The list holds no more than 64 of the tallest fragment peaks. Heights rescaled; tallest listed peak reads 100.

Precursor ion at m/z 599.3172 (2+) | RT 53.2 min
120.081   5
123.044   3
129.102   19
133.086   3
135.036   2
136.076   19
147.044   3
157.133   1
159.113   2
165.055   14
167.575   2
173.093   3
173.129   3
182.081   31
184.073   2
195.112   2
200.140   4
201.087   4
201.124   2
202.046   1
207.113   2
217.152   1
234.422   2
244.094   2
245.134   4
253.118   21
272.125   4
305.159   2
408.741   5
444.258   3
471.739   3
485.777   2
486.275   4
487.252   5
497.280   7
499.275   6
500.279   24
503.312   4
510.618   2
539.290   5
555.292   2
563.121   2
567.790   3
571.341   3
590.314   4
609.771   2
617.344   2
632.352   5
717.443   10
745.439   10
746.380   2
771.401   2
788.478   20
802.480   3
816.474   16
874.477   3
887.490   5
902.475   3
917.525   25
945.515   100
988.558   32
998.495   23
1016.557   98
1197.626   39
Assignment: AKFREIAEAY (confidence 0.99)
Molecular formula: C55H84N14O16; Precursor mass error: +0.7 ppm; Protein: DnaJ homolog subfamily B member 9 (DNAJB9, Q9UBS3); Protein positions: 65-74; Organism: Homo sapiens; Neutral mass: 1196.620 Da; Residues whose order the peaks leave open: A1-K2, F3-R4
Explained peaks: b8 945.515, b9 1016.557, precursor 1197.626, a9 988.558, y1 182.081, a8 917.525, y8 998.495, y2 253.118, a7 788.478, imm(Y) 136.076, b7 816.474, b6 745.439, a6 717.443, imm(F) 120.081, b7^2 408.741, b5 632.352, b2 200.140, internal AE 201.087, internal AEA 272.125, b4 503.312, precursor-H2O^2 590.314, internal AE-CO 173.093, y9-NH3^2 555.292

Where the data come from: The sample derives from Homo sapiens. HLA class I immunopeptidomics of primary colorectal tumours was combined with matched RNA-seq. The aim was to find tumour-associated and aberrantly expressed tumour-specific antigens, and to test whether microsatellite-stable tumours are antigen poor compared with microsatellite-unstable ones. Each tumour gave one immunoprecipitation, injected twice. The sample: material: primary tumor tissue (colon); clinical group: colorectal adenocarcinoma; extract: HLA class I peptides (W6/32 immunoprecipitation). The peptides were not produced by a protease digestion step. Data were collected on Orbitrap Ascend.